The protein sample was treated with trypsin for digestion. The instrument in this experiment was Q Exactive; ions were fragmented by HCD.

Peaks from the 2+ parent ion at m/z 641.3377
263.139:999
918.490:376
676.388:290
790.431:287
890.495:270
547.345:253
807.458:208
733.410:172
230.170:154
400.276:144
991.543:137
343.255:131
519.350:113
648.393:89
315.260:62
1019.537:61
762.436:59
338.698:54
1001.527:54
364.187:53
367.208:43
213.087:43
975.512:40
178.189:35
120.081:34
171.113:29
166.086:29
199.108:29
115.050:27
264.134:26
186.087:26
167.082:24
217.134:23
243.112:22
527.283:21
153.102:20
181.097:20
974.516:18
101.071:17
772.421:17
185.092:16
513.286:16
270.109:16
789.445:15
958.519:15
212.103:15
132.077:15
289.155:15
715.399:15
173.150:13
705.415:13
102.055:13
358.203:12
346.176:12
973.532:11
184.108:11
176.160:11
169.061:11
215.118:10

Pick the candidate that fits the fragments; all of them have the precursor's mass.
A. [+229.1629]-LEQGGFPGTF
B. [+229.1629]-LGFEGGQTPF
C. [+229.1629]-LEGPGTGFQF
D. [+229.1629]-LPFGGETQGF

B, i.e. [+229.1629]-LGFEGGQTPF.

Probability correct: 99%
Fragment matches:
101.071 → imm. Q
102.055 → imm. E
115.050 → int(GG)
120.081 → imm. F
166.086 → y1
171.113 → int(TP-CO)
181.097 → int(TP-H2O)
186.087 → int(GQ)
199.108 → int(TP)
230.170 → cleaved tag
243.112 → int(GGQ)
263.139 → y2
315.260 → a1
343.255 → b1
346.176 → y3-H2O
364.187 → y3
400.276 → b2
519.350 → a3
547.345 → b3
648.393 → a4
676.388 → b4
705.415 → a5
715.399 → b5-H2O
733.410 → b5
762.436 → a6
772.421 → b6-H2O
790.431 → b6
890.495 → a7
918.490 → b7
991.543 → a8
1001.527 → b8-H2O
1019.537 → b8